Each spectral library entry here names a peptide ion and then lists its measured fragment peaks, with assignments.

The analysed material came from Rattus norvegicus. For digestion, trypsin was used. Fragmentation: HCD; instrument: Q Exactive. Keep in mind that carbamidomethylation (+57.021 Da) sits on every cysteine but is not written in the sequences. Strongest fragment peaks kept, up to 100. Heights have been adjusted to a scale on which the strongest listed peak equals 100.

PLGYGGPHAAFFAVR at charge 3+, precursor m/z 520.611
• 141.102 = 6.5
• 143.118 = 2.2
• 147.113 = 1.9
• 155.118 = 13.7
• 157.133 = 1.7
• 158.093 = 3.0 "y1-NH3"
• 175.119 = 27.8 "y1"
• 182.130 = 1.2
• 183.113 = 12.4
• 183.149 = 25.1 "a2"
• 185.129 = 1.9
• 187.144 = 11.2
• 193.098 = 2.9
• 199.181 = 8.5
• 200.139 = 100.0
• 201.123 = 3.0
• 207.125 = 1.2
• 211.144 = 7.2 "b2"
• 215.139 = 3.4
• 219.150 = 3.3
• 227.176 = 4.6
• 228.134 = 48.8
• 233.164 = 1.6
• 235.118 = 1.5
• 244.167 = 1.7
• 244.400 = 1.1
• 247.561 = 1.0
• 251.102 = 1.5
• 268.166 = 1.8 "b3"
• 272.173 = 2.3
• 273.120 = 1.5
• 282.181 = 1.2
• 290.146 = 2.4
• 296.198 = 1.2
• 298.212 = 4.3
• 299.061 = 3.1
• 300.812 = 3.8
• 301.057 = 1.6
• 323.209 = 1.3
• 324.192 = 1.4
• 341.218 = 15.8
• 345.224 = 1.8 "y3"
• 349.163 = 1.2
• 386.202 = 2.5
• 403.232 = 6.0
• 411.296 = 2.2
• 420.765 = 1.3
• 454.303 = 1.5
• 459.749 = 1.3 "y8++"
• 492.290 = 2.2 "y4"
• 514.357 = 1.4
• 516.314 = 10.2
• 517.311 = 1.6
• 536.787 = 1.4 "y10++"
• 541.253 = 2.1
• 545.267 = 1.5 "b6"
• 565.298 = 2.6 "y11++"
• 569.245 = 1.8
• 587.350 = 32.0
• 612.290 = 1.5
• 639.356 = 4.1 "y5"
• 640.372 = 1.2
• 675.343 = 6.4 "y13++"
• 700.435 = 54.0
• 710.399 = 10.7 "y6"
• 731.879 = 2.7 "y14++"
• 781.435 = 11.2 "y7"
• 796.494 = 1.3
• 813.518 = 71.5
• 838.512 = 1.9
• 839.515 = 4.7
• 840.518 = 6.5
• 918.494 = 3.3 "y8"
• 936.588 = 7.7
• 1005.823 = 1.1
• 1015.539 = 2.3 "y9"
• 1072.562 = 1.7 "y10"
• 1098.659 = 1.3
• 1129.581 = 2.2 "y11"
Probability: 99%

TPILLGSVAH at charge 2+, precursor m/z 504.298
• 141.102 = 31.2
• 143.118 = 6.6
• 147.113 = 17.3
• 153.102 = 21.1
• 155.081 = 4.4
• 155.117 = 2.8
• 156.077 = 37.9 "y1"
• 157.134 = 20.7
• 158.093 = 5.4
• 159.092 = 6.1
• 169.097 = 18.2
• 171.112 = 16.9 "a2"
• 173.129 = 5.7
• 175.119 = 25.4
• 177.102 = 4.2
• 181.061 = 4.4
• 181.097 = 22.4 "b2-H2O"
• 183.113 = 5.7
• 183.149 = 17.8
• 185.129 = 4.1
• 185.165 = 6.9
• 186.089 = 4.1
• 199.108 = 14.4 "b2"
• 199.181 = 9.3
• 201.105 = 2.8
• 201.123 = 9.4
• 203.119 = 3.0
• 209.105 = 3.4 "y2-H2O"
• 211.108 = 3.6
• 211.144 = 13.0
• 212.953 = 2.9
• 217.081 = 4.9
• 217.101 = 3.6
• 226.119 = 3.3
• 227.114 = 18.5 "y2"
• 227.176 = 4.4
• 228.134 = 5.2
• 230.150 = 3.8
• 231.113 = 4.4
• 233.165 = 6.4
• 234.124 = 4.4
• 240.134 = 4.0
• 245.097 = 32.2
• 248.161 = 5.4
• 249.161 = 3.9
• 251.149 = 3.4
• 252.135 = 6.8
• 255.145 = 19.8
• 258.144 = 4.0
• 267.117 = 6.3
• 272.171 = 35.2
• 288.201 = 3.1
• 294.179 = 4.4 "b3-H2O"
• 295.111 = 4.3
• 299.062 = 4.5
• 300.062 = 4.9
• 300.801 = 4.3
• 301.127 = 2.9
• 310.176 = 5.2
• 312.192 = 16.2 "b3"
• 315.167 = 3.1
• 316.133 = 4.5
• 319.199 = 4.5
• 324.229 = 6.8
• 326.184 = 4.0 "y3"
• 328.163 = 3.7
• 372.166 = 3.8
• 388.198 = 8.4
• 391.198 = 5.9
• 392.163 = 4.3
• 413.211 = 3.3 "y4"
• 425.275 = 6.9 "b4"
• 436.724 = 24.9
• 442.237 = 3.5
• 453.772 = 3.1 "y9++"
• 455.302 = 4.7
• 458.251 = 17.2
• 468.723 = 42.5
• 470.236 = 19.9 "y5"
• 545.282 = 40.7
• 561.277 = 4.0
• 583.319 = 20.0 "y6"
• 593.373 = 3.6
• 640.416 = 6.2
• 674.342 = 3.2
• 692.351 = 100.0
• 696.400 = 18.1 "y7"
• 702.344 = 3.0
• 708.344 = 3.9
• 709.380 = 3.1
• 748.362 = 3.9
• 764.376 = 7.8
• 775.387 = 60.0
• 809.487 = 7.4 "y8"
• 821.379 = 4.4
• 822.468 = 8.0
• 839.387 = 42.7
• 872.436 = 4.9
• 911.451 = 5.9
• 936.427 = 3.4
Probability: 99%